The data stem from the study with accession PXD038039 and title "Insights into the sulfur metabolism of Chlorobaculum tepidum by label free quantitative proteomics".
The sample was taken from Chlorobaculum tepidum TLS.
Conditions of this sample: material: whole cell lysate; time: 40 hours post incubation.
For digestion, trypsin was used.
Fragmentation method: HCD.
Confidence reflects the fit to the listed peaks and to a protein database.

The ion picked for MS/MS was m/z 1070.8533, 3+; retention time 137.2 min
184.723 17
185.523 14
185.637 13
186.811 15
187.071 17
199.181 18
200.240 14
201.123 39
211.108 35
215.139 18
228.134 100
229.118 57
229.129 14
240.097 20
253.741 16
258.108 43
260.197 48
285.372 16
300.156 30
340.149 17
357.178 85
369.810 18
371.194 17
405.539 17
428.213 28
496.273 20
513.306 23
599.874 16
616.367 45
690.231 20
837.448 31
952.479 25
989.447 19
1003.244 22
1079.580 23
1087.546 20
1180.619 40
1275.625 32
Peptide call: VQELGAGEILLTSM[Oxidation]DRDGTQEGYDNEILK (tentative, 60%)
Observed mass: 3209.538 Da
Peaks accounted for: {"228.134": "b2", "357.178": "b3", "260.197": "y2", "616.367": "y5", "258.108": "int(AGE)", "211.108": "b2-NH3", "300.156": "int(ELG)", "428.213": "int(QELG)", "240.097": "int(AGE-H2O)", "340.149": "b3-NH3", "371.194": "int(QEL)"}